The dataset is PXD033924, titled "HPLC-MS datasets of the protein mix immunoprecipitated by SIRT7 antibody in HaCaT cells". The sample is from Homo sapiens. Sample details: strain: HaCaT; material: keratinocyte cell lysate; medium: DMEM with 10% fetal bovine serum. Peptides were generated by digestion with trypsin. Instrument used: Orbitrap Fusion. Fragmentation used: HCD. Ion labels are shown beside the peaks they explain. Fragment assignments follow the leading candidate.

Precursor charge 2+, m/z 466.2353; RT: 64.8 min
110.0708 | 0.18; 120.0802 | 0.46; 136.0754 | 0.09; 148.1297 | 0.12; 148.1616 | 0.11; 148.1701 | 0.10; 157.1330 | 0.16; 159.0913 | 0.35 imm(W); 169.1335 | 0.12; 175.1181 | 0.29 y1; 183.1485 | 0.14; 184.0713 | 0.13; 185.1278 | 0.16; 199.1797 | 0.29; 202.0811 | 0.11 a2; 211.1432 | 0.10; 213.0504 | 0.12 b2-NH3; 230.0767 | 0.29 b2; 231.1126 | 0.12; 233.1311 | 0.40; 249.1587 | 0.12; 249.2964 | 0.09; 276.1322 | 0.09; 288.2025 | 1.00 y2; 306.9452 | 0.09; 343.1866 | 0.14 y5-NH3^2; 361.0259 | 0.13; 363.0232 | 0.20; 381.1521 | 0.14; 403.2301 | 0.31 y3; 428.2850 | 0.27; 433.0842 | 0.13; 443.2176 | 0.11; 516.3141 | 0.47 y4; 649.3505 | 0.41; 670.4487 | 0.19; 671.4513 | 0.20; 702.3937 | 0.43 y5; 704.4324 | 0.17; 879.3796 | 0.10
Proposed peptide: NDWLDLR - 99%
Modifications: none
Molecular formula: C41H62N12O13
Error: +0.1 ppm
Bonds covered: 5 of 6
Measured neutral mass: 930.456 Da
Order not fixed by the main ion series: N1-D2